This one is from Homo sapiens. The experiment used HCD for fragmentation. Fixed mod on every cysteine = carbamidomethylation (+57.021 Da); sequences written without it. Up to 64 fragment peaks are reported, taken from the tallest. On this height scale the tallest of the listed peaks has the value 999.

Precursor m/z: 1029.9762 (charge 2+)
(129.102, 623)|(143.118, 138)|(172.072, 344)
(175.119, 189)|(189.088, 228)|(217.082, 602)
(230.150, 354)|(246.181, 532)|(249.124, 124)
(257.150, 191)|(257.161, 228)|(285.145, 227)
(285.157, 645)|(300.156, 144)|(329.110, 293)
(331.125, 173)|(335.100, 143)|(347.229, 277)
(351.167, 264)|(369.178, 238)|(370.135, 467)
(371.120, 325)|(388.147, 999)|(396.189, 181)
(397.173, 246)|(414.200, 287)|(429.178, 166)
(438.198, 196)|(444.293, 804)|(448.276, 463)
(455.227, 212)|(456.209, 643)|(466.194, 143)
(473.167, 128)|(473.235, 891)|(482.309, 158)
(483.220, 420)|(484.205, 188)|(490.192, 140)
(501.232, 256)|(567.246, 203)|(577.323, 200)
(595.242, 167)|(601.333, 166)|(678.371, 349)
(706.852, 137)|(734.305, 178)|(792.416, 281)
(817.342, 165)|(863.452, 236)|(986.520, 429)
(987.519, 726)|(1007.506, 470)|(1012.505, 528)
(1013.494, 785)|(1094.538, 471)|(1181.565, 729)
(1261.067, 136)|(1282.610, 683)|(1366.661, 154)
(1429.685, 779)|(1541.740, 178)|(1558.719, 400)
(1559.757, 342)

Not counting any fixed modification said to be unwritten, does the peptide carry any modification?
No modification to report.

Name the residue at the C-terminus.
V, that is, valine.

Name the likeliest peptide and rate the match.
SENGLEFTSSGSANTETTKV
Chance of being right: 0.99
Other candidates: nothing close

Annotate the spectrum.
b4 (388.147), a5 (473.235), y14 (1429.685), y12 (1181.565), y13 (1282.610), int. NGL (285.157), b2 (217.082), y2 (246.181), y11 (1094.538), y10 (1007.506), b4-H2O (370.135), y4 (448.276), b5-H2O (483.220), y15 (1558.719), int. TK (230.150), y6 (678.371), int. NG (172.072), b4-NH3 (371.120), int. ENGL (414.200), y7 (792.416), y3 (347.229), b5 (501.232), y8 (863.452), a2 (189.088), y5 (577.323), b5-NH3 (484.205), b3 (331.125), int. GLE (300.156), int. FT (249.124)